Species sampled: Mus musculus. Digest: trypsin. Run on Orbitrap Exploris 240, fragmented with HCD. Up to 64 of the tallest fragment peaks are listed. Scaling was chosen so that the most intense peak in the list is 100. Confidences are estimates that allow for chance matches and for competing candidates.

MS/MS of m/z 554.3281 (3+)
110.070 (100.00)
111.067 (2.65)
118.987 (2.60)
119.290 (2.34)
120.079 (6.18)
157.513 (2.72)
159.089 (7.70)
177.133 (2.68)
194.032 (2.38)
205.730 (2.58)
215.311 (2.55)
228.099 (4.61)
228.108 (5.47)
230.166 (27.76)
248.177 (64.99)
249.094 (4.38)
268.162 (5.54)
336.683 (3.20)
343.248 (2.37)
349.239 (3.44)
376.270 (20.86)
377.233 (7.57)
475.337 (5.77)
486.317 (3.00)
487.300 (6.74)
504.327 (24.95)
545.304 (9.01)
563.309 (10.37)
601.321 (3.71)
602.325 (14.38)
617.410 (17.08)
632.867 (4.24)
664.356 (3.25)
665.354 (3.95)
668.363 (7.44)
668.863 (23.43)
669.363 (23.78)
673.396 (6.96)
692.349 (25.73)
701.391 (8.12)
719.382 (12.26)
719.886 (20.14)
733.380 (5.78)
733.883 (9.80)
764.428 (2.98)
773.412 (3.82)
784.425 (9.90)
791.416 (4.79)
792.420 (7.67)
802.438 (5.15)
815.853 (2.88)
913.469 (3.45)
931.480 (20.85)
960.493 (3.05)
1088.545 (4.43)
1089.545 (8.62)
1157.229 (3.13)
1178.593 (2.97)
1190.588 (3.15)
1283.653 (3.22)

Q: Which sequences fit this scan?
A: [TMT6plex]-LSN[Deamidated]GVTEILQK[TMT6plex] (98%)

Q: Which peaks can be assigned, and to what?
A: 230.166 = whole tag, 504.327 = y2, 376.270 = y1, 931.480 = b7, 617.410 = y3, 602.325 = b4, 784.425 = b6-H2O, 545.304 = b3, 701.391 = b5, 673.396 = a5, 487.300 = y2-NH3, 802.438 = b6, 913.469 = b7-H2O, 486.317 = y2-H2O, 343.248 = b1

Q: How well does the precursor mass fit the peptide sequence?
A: Calculated m/z: 554.3344; error: -11.3 ppm.

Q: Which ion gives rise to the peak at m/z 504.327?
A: At m/z 504.327 the ion is y2, which denotes the last 2 residues (QK), charge 1+.